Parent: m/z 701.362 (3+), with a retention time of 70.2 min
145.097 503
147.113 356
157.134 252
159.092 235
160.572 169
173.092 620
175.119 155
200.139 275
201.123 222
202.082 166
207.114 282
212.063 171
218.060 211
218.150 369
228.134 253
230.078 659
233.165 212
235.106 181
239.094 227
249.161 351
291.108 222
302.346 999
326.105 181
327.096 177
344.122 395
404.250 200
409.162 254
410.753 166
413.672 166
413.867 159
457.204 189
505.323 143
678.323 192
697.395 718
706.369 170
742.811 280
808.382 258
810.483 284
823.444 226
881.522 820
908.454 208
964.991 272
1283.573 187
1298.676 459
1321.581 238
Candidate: NDNLSFLSC(+57.02)GIALGVHGTVK (90%)
Modifications: carbamidomethylation on C9; Chemical formula: C91H148N26O29S; Calculated monoisotopic mass: 2101.0626 Da; Share of listed intensity explained: 36%; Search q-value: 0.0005; Species: Giardia duodenalis
Ions assigned: {"y1": 147.113, "a2": 202.082, "b2-H2O": 212.063, "b2": 230.078, "b3-NH3": 327.096, "b3": 344.122, "y4": 404.250, "b4": 457.204, "y7": 697.395, "y8": 810.483, "y16^2+": 823.444, "y9": 881.522, "y13": 1298.676}

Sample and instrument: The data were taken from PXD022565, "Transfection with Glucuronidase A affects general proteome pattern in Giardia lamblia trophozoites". Organism of origin: Giardia duodenalis assemblage B. Conditions of this sample: strain: WBC6; material: trophozoites; genotype: wild type (untransfected); medium: modified TYI-S-33. The protein sample was treated with trypsin for digestion. Instrument: Q Exactive HF (fragmentation by HCD).